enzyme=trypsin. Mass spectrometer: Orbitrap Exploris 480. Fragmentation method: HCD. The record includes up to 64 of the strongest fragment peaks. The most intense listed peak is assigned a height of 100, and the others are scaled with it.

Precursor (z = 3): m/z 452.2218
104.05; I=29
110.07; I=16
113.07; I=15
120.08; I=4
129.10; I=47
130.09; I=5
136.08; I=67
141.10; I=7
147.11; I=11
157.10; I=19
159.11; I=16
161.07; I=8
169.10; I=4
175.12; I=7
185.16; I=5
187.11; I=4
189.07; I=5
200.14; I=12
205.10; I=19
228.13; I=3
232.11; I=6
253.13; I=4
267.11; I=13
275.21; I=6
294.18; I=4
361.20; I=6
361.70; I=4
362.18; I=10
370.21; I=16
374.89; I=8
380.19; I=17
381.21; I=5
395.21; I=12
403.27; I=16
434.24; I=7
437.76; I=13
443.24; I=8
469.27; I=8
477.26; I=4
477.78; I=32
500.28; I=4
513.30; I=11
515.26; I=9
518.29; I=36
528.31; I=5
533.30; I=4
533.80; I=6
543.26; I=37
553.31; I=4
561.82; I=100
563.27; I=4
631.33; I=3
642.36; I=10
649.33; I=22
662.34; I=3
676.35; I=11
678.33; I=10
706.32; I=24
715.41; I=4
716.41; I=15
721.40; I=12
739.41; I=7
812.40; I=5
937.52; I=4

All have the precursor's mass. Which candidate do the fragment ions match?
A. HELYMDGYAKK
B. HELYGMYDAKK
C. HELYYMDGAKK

HELYYMDGAKK, choice C.

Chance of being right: 0.99
Peak identities:
Imm-M: 104.05
Imm-H: 110.07
y1-H2O: 129.10
y1-NH3: 130.09
Imm-Y: 136.08
y1: 147.11
b2: 267.11
y2: 275.21
b3-H2O: 362.18
b3: 380.19
y4: 403.27
y5-H2O: 500.28
a4: 515.26
y5: 518.29
b4: 543.26
y6-H2O: 631.33
y6: 649.33
a5: 678.33
b5: 706.32
y7: 812.40